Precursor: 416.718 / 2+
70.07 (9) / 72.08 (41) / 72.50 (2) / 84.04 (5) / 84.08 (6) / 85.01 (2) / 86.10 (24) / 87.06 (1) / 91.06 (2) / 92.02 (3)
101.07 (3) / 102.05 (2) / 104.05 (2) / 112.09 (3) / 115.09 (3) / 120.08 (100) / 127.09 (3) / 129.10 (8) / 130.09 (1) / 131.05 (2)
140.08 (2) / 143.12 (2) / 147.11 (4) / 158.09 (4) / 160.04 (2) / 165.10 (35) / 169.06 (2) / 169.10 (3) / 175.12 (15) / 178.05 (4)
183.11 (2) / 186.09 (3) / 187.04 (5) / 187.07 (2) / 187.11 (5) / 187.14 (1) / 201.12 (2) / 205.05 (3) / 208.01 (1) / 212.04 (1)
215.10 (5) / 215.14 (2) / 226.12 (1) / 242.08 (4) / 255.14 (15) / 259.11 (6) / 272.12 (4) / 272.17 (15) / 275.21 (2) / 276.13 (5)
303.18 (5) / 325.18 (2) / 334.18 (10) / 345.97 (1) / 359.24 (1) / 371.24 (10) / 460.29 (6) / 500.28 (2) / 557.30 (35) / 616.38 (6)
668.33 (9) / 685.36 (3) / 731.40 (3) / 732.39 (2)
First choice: FQGEVPR (high)
Elemental formula: C37H57N11O11; Calculated mass: 831.4239 Da; Share of listed intensity explained: 62%; Source protein: Endonuclease III (nth, A0A0K2GC23); Taxon: Nitrospira moscoviensis; Measured neutral mass: 831.421 Da; Residues whose order the peaks leave open: none
Matched peaks:
70.07 Imm-P
72.08 Imm-V
84.04 Imm-E-H2O
101.07 Imm-Q
102.05 Imm-E
112.09 Imm-R-NH3
120.08 Imm-F
158.09 y1-NH3
169.06 int(GE-H2O)
175.12 y1
187.07 int(GE)
255.14 y2-NH3
259.11 b2-NH3
272.17 y2
276.13 b2
334.18 y6-H2O^2
371.24 y3
500.28 y4
557.30 y5
668.33 y6-NH3
685.36 y6
Further peaks fit a co-eluting peptide: VDGVITAR, charge 2, m/z 415.74; its peaks: b2 215.10, b3 272.12, y4 460.29, y6 616.38, y7 731.40

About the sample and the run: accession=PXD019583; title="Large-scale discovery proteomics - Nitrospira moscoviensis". Sample species: Nitrospira moscoviensis. Experimental condition: run type: fraction series; strain: M-1; genome: NZ_CP011801.1; material: cells; medium: NOB mineral salts medium with nitrite; setting: membrane bioreactor, steady state; extract: soluble protein fraction, high pH reversed-phase fractionated; fraction: high pH fraction 2. Peptides were produced with trypsin as the protease. The measurements were made on Q Exactive.